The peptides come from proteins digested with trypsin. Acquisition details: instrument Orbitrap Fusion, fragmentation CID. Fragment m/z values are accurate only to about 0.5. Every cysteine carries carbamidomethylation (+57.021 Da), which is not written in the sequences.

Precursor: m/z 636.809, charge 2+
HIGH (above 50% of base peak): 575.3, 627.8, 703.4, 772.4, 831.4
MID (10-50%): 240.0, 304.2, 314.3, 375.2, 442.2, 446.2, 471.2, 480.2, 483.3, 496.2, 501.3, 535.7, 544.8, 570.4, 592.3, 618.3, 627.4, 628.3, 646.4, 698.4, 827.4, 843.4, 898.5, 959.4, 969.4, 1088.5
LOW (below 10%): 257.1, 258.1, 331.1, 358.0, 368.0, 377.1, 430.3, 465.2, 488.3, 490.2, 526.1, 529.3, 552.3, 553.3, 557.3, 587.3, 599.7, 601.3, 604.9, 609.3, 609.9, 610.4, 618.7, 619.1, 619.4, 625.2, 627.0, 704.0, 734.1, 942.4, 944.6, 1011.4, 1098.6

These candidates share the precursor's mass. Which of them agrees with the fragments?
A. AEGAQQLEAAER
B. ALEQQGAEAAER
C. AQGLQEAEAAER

ALEQQGAEAAER, labeled B.

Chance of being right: 0.99
Annotated peaks: {"304.2": "y2+", "375.2": "y3+", "446.2": "y4+", "575.3": "y5+", "646.4": "y6+", "703.4": "y7+", "831.4": "y8+", "959.4": "y9+", "480.2": "y9++", "1088.5": "y10+", "544.8": "y10++", "601.3": "y11++", "314.3": "b3+", "442.2": "b4+", "570.4": "b5+", "627.4": "b6+", "698.4": "b7+", "827.4": "b8+", "898.5": "b9+", "969.4": "b10+", "1098.6": "b11+", "557.3": "y5-H2O+", "942.4": "y9-NH3+", "471.2": "y9-H2O++", "535.7": "y10-H2O++", "592.3": "y11-H2O++", "552.3": "b5-H2O+", "609.3": "b6-H2O+", "610.4": "b6-NH3+", "627.8": "precursor-H2O++"}